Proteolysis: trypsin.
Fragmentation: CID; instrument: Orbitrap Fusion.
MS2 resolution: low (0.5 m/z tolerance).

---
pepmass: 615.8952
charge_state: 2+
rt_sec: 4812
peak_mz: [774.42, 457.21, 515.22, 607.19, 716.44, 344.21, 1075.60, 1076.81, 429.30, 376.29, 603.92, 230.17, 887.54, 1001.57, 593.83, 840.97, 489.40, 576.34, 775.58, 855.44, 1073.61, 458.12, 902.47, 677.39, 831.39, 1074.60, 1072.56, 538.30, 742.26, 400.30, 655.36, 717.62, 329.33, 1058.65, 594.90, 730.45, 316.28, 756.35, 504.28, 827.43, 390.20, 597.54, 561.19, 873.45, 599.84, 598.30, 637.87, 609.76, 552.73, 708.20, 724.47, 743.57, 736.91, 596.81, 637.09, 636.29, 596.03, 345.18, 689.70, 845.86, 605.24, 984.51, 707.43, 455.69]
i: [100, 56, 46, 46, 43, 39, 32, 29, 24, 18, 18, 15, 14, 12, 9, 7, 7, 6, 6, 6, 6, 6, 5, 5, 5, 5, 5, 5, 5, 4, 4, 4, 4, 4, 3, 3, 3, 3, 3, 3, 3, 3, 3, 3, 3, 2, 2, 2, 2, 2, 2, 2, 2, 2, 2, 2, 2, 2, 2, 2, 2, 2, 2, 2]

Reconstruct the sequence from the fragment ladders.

The precursor sits at m/z 615.8952 with charge 2+, so the neutral mass is 1229.776 Da.

The y series is read from the C-terminus and starts from water plus a proton (19.018):
y1 376.29: +357.27 = K(+229.16)
y2 489.40: +113.11 = L/I
y3 576.34: +86.94 = S
y4 677.39: +101.05 = T
y5 774.42: +97.03 = P
y6 887.54: +113.12 = L/I
From the last y ion to the whole peptide (MH+): 343.24 = N with the terminal +229.16

b ions in order from the N-terminus, measured from a proton (1.007):
b1 344.21: +343.20 = N with the terminal +229.16
b2 457.21: +113.00 = L/I
b4 655.36: +198.15 = a gap that could be P + T, or V + V
b6 855.44: +200.08 = a gap that could be A + E, or L/I + S, or T + V
MH+ less water exceeds the last b ion by 357.33, corresponding to K(+229.16)

We match the spectrum to [TMT6plex]-NLPTSLK[TMT6plex], calculated mass 1229.775 Da. Caveat: nothing in these steps tells L from I.

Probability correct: 0.99
Peak assignments: y5 = 774.42; b2 = 457.21; precursor-H2O^2 = 607.19; b1 = 344.21; a2 = 429.30; y1 = 376.29; y6 = 887.54; y2 = 489.40; y3 = 576.34; y5 isotope = 775.58; b6 = 855.44; b2 isotope = 458.12; y4 = 677.39; b4 = 655.36; a1 = 316.28; y5-H2O = 756.35; a6 = 827.43